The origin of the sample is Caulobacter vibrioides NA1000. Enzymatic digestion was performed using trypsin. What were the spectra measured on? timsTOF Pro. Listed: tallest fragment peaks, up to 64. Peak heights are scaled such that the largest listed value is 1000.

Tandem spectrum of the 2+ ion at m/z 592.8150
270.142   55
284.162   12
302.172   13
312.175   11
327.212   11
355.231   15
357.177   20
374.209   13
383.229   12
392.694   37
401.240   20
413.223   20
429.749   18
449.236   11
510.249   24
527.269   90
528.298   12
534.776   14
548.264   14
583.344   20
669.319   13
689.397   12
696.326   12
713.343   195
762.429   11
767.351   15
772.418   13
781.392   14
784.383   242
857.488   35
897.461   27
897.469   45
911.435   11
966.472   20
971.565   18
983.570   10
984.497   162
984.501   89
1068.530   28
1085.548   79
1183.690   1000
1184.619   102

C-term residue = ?
R = arginine.

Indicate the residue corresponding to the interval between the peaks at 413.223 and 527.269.
Peak-to-peak difference 114.046; matches asparagine (N), residue mass 114.043.

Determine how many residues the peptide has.
10 residues.

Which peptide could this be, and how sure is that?
VTSLAWNTHR (0.99)

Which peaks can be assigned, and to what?
  270.142 b3-H2O
  284.162 internal TSL-H2O
  302.172 internal TSL
  312.175 y2
  357.177 y5++
  383.229 b4-H2O
  392.694 y6++
  401.240 b4
  413.223 y3
  449.236 y7++
  510.249 y4-NH3
  527.269 y4
  696.326 y5-NH3
  713.343 y5
  767.351 y6-NH3
  784.383 y6
  897.469 y7
  966.472 y8-H2O
  984.501 y8
  1068.530 y9-NH3
  1085.548 y9
  1184.619 prec

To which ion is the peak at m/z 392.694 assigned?
m/z 392.694 is assigned as y6++, that is, the last 6 residues (AWNTHR), charge 2+.

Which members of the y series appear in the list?
y2, y3, y4, y5, y6, y7, y8 and y9.

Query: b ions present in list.
b4.

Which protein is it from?
Long-chain-fatty-acid--CoA ligase (CCNA_00192, A0A0H3C3Z8), residues 68 to 77.